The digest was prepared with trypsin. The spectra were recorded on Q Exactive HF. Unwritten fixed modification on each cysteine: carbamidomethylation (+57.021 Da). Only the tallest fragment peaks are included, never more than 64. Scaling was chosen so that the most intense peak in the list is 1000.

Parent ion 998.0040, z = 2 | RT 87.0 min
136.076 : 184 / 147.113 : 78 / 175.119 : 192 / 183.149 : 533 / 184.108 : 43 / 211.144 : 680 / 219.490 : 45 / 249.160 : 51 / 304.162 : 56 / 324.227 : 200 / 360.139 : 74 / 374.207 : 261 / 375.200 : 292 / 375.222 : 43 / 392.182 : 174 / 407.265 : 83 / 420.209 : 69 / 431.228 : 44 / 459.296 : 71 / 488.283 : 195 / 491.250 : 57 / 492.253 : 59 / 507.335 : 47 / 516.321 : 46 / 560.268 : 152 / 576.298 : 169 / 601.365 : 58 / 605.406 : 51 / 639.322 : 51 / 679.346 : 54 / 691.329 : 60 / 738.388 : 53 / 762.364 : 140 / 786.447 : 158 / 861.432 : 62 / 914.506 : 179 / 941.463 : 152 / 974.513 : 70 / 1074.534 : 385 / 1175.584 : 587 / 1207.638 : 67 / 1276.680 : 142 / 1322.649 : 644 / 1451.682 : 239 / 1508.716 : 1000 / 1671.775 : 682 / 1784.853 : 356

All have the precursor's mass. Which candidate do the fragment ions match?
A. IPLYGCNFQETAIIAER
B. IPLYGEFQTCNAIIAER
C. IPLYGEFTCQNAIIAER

Answer: C
Counting the matched b and y ions gives 12 for A, 15 for B and 17 for C.

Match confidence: very strong, 99%
Marked peaks:
  136.076 imm Y
  175.119 y1
  183.149 a2
  211.144 b2
  304.162 y2
  324.227 b3
  374.207 internal-PLY
  375.200 y3
  431.228 internal-PLYG
  488.283 y4
  560.268 internal-PLYGE
  601.365 y5
  786.447 y7
  914.506 y8
  941.463 y16++
  1074.534 y9
  1175.584 y10
  1322.649 y11
  1451.682 y12
  1508.716 y13
  1671.775 y14
  1784.853 y15